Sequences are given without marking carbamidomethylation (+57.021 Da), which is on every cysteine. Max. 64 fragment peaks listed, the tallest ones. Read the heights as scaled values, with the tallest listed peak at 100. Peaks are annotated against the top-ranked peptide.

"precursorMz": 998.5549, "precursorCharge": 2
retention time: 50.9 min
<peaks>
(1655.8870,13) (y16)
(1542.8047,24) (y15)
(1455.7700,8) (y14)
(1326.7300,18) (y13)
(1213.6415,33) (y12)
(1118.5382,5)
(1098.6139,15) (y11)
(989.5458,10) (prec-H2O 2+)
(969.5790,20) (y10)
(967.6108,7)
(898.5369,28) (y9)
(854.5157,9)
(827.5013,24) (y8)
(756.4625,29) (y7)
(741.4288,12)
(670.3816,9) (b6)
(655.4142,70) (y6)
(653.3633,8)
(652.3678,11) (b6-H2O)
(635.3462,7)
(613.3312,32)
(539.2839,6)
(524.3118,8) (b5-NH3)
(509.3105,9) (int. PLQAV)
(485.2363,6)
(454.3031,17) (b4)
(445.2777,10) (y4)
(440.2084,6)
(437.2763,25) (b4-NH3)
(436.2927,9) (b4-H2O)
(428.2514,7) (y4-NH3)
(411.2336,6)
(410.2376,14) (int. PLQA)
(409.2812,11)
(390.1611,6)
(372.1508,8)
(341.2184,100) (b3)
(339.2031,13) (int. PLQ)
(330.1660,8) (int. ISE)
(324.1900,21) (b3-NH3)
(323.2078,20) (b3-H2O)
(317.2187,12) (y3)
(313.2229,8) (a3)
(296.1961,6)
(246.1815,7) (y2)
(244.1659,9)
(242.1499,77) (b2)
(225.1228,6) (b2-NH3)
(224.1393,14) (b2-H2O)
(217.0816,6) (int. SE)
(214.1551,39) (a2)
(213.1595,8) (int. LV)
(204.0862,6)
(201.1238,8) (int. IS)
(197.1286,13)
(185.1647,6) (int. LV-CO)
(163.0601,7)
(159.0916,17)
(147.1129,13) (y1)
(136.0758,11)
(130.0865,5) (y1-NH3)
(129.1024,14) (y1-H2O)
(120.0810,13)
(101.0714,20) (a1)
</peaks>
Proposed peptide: QLVISEIDEAAATPLQAVK - almost certain
Precursor error: +3.2 ppm | Bonds covered: 16 of 18 | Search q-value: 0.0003 | From protein: Coatomer subunit epsilon-1 (At1g30630, Q9SA78) | Protein positions: 57-75 | Organism: Arabidopsis thaliana | Precursor neutral mass: 1995.095 Da | Specificity: one end was not made by the enzyme | Residues the ladder does not order: Q1-L2, P14-L15

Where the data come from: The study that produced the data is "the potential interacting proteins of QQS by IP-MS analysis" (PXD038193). The sample was obtained from Arabidopsis thaliana. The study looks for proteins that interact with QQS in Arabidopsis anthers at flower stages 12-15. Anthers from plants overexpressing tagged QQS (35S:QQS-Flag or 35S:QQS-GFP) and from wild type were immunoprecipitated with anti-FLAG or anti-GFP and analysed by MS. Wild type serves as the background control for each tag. Sample details: material: anthers; time: flower stage 12-15; genotype: wild type; extract: anti-FLAG immunoprecipitation. The protease used was trypsin. Spectra from LTQ, fragmentation method HCD.